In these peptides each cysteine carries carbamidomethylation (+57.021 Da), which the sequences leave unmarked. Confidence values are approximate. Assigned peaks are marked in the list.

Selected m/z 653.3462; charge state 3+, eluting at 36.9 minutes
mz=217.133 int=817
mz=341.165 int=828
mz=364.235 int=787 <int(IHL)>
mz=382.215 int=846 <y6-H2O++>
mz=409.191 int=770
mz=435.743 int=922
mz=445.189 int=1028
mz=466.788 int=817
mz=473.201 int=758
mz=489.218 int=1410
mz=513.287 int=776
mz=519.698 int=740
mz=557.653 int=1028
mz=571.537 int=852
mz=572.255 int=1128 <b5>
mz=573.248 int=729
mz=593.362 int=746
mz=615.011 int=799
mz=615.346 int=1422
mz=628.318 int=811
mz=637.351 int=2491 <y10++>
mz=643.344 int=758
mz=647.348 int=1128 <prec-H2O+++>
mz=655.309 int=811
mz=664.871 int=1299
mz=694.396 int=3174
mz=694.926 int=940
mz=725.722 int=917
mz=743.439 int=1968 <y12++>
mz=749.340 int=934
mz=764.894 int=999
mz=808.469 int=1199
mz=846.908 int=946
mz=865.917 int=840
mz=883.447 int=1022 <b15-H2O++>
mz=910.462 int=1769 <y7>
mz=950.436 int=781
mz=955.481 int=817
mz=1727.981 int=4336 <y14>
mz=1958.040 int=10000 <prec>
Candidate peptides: {"DDLEVIHLIEEHQLVR": 0.90}
Modifications: none
Theoretical neutral mass: 1957.0269 Da
Intensity explained: 46%
Backbone bonds with an ion: 5 of 15
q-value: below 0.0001
Source protein: RNA-binding protein Ro60 (RO60, O08848)
Observed mass: 1957.017 Da

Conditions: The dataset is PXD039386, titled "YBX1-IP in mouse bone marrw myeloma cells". The analysed material came from Mus musculus. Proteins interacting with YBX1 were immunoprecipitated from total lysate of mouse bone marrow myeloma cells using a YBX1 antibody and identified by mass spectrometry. Sample conditions: material: bone marrow myeloma cells; treatment: immunoprecipitation with anti-YBX1 antibody; extract: YBX1 immunoprecipitate, in-gel trypsin digest. Digestion: trypsin. Tandem mass spectra were obtained on Q Exactive HF by means of CID fragmentation.